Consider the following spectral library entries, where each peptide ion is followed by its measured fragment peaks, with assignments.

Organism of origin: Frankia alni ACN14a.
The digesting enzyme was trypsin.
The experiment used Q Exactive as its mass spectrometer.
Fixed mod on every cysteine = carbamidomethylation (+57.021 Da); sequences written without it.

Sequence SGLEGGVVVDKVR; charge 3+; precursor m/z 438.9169
102.0552   121 E immonium
110.0718   134
120.0812   192
129.1024   271
130.0653   193
136.0761   135
143.1180   293
145.0613   120 b2
159.0914   146
159.1129   999
171.1123   105
175.1194   586 y1
183.1130   121
187.1078   345
200.1393   215
214.1196   115 internal-GGV
215.1395   107
255.1461   127
272.1709   101
276.1669   240
297.1566   143
304.1623   232
337.1969   148
358.2264   149 y6++
402.2835   183 y3
464.7825   210 y9++
474.3053   364
475.3077   457
504.2600   249
517.3096   302 y4
520.2989   191 y10-H2O++
529.3044   119 y10++
545.2659   138
574.3796   145
583.3354   109
616.3781   406 y5
617.3935   107
645.4128   181
690.3602   642
715.4476   354 y6
ID confidence: near certain

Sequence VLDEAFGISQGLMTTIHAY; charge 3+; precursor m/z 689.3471
143.1183   267 internal-GI-CO
171.1129   145 internal-GI
175.1193   283
185.1651   733 a2
187.1441   221 internal-TI-CO
201.1236   232 internal-IS
209.1038   394 internal-HA
213.1603   379 b2
215.1392   127 internal-TI
216.0981   296 internal-SQ
227.1012   177
229.1181   251 internal-LD
245.0764   244 internal-DE
251.1490   137 internal-IH
273.1195   232 internal-SQG
316.1131   447 internal-DEA
328.1882   155 b3
352.1992   145 internal-TIH
353.1806   130 y6++
390.1772   999 y3
402.2486   148
429.2007   179 internal-LDEA
453.2489   165 internal-TTIH
501.3189   192
503.2628   156 y4
524.2844   196
584.2862   171
604.3108   252 y5
614.4023   172
655.3229   180
705.3574   556 y6
732.3588   317 b7
754.3846   123
825.4390   161
836.3983   540 y7
845.4378   140 b8
949.4757   140 y8
1006.5017   411 y9
1117.5393   199 b11
1221.5939   121 y11
ID confidence: near certain